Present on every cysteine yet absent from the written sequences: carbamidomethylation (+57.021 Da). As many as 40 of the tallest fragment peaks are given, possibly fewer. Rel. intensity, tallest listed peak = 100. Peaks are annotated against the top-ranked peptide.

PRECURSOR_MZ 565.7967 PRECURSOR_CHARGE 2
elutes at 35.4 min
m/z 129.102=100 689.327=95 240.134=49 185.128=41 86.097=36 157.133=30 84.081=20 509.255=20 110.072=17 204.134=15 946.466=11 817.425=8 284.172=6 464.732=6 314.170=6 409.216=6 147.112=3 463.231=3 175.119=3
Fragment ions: 147.112 = y1+, 204.134 = y2+, 463.231 = y4+, 689.327 = y6+, 817.425 = y7+, 409.216 = y7++, 946.466 = y8+, 509.255 = y9++, 185.128 = b2+, 314.170 = b3+, 129.102 = y1-H2O+, 464.732 = y8-H2O++, 157.133 = a2+, 84.081 = immonium K-NH3, 86.097 = immonium L/I
Best candidate: LAEKPEMQGK
Assignment confidence: almost certain, 99%
Precursor error: -1.1 ppm
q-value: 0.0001
Source protein: Cysteine synthase (cysK, Q88E95)
Residues: 285-294
Organism: Pseudomonas putida
Order taken from the database: P5-E6, M7-Q8

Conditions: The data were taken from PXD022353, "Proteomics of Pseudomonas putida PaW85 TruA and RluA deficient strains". Sample: Pseudomonas putida KT2440. Sample conditions: strain: PaW85 (KT2440 isogenic); material: whole cells; genotype: wild type; medium: M9 glucose + casamino acids; time: mid-log phase. Digested with trypsin. The spectra were recorded on LTQ Orbitrap XL.